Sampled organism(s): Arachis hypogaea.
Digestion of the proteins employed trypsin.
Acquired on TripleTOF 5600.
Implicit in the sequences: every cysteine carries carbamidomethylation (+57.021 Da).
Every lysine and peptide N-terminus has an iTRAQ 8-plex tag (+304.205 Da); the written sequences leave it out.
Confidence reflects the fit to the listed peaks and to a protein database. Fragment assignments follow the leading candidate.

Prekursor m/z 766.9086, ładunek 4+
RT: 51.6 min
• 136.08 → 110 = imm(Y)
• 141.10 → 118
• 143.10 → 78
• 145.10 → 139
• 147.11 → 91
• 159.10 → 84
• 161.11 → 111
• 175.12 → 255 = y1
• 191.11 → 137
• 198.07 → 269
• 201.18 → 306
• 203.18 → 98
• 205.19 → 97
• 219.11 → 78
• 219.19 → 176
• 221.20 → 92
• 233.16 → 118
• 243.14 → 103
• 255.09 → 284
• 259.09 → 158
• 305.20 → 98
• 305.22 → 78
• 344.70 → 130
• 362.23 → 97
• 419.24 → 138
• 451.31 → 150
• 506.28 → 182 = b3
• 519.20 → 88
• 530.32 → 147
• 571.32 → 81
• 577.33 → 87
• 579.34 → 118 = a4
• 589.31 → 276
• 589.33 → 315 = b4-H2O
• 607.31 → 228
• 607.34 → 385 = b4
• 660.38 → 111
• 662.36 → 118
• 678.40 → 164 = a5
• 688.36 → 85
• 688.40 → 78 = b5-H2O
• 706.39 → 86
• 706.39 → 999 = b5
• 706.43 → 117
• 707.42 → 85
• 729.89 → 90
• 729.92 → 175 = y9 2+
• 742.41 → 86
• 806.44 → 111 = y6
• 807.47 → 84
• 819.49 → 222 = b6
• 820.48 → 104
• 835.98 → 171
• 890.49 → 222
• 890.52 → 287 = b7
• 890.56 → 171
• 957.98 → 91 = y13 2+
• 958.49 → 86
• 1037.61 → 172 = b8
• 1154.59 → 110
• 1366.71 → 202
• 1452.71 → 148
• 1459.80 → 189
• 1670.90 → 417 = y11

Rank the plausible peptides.
GGSTVIAFIEDPDGYKFELLER
Chance of being right: 0.99
Other contenders: none